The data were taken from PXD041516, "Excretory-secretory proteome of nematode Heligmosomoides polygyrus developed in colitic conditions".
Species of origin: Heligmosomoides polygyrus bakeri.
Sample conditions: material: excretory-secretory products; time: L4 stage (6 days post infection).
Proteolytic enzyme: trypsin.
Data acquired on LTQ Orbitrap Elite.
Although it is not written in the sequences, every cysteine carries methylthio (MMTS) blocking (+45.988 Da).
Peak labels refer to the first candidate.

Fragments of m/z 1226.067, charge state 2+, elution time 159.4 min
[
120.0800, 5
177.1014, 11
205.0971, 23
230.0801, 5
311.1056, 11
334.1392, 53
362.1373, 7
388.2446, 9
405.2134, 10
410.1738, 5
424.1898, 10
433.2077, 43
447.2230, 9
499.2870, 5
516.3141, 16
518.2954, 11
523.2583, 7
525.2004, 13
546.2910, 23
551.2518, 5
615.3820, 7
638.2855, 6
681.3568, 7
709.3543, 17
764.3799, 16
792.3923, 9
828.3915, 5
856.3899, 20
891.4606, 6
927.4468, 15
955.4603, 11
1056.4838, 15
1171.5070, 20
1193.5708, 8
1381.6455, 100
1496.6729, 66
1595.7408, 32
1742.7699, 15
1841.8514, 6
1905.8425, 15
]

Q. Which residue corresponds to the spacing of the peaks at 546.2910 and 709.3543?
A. A residue mass of 163.0633, that of tyrosine (Y), matches the observed gap of 163.0633.

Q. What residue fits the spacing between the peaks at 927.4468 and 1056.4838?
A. Peak-to-peak difference 129.0370; matches glutamate (E), residue mass 129.0426.

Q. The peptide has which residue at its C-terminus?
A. Lysine, i.e. K.

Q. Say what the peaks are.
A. 516.3141 [y4]; 615.3820 [y5]; 764.3799 [y6]; 927.4468 [y7]; 1056.4838 [y8]; 1171.5070 [y9]; 1381.6455 [y11]; 1496.6729 [y12]; 1595.7408 [y13]; 1742.7699 [y14]; 1905.8425 [y15]; 205.0971 [b2]; 334.1392 [b3]; 433.2077 [b4]; 546.2910 [b5]; 709.3543 [b6]; 856.3899 [b7]; 955.4603 [b8]; 499.2870 [y4-17]; 1841.8514 [y15-64]; 792.3923 [b7-64]; 891.4606 [b8-64]; 177.1014 [a2]; 405.2134 [a4]; 518.2954 [a5]; 681.3568 [a6]; 828.3915 [a7]; 311.1056 [int YM(ox)]; 362.1373 [int M(ox)VD]; 410.1738 [int YM(ox)V]; 424.1898 [int LYM(ox)]; 523.2583 [int VLYM(ox)]; 525.2004 [int YM(ox)VD]; 120.0800 [Imm-F]

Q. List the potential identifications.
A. GFEVLYM(ox)VDPIDEYCVQQLK (prob. 99%)